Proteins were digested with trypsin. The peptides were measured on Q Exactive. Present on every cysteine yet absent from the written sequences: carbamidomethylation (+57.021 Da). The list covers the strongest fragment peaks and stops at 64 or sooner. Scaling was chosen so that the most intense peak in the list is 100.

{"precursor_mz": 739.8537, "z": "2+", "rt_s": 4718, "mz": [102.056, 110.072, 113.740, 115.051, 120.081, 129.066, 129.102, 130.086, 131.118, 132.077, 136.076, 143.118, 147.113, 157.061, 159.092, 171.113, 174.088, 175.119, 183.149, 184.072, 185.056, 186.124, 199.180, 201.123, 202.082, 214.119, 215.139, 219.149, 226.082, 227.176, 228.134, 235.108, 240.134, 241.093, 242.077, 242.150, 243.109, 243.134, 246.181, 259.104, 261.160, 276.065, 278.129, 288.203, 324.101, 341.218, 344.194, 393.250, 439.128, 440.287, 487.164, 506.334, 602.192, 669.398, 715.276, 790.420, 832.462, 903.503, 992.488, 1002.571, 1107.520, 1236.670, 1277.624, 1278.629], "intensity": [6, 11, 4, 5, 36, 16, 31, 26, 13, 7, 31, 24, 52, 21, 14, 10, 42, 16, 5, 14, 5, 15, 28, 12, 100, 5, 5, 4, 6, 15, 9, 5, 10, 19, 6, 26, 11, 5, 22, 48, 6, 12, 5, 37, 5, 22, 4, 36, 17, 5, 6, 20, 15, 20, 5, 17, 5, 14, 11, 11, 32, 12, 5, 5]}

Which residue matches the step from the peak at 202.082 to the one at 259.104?
The observed gap, 57.022, agrees with the residue mass of glycine (G), 57.021.

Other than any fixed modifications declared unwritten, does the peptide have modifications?
The answer is no.

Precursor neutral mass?
First m/z − 1.00728, then × 2: 1477.693 Da.

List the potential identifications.
NSGIDCYYIFVK [99%]

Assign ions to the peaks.
y1 147.11
y2 246.18
y3 393.25
y4 506.33
y5 669.40
y6 832.46
y7 992.49
y8 1107.52
y10 1277.62
b2 202.08
b3 259.10
y1-18 129.10
y1-17 130.09
b2-18 184.07
b2-17 185.06
b3-18 241.09
b3-17 242.08
a2 174.09
int(GI-28) 143.12
int(GI) 171.11
int(IF) 261.16
int(DC) 276.07
int(CY) 324.10
int(DCY) 439.13
int(CYY) 487.16
int(DCYY) 602.19
F immonium 120.08
Y immonium 136.08
y10 M+1 1278.63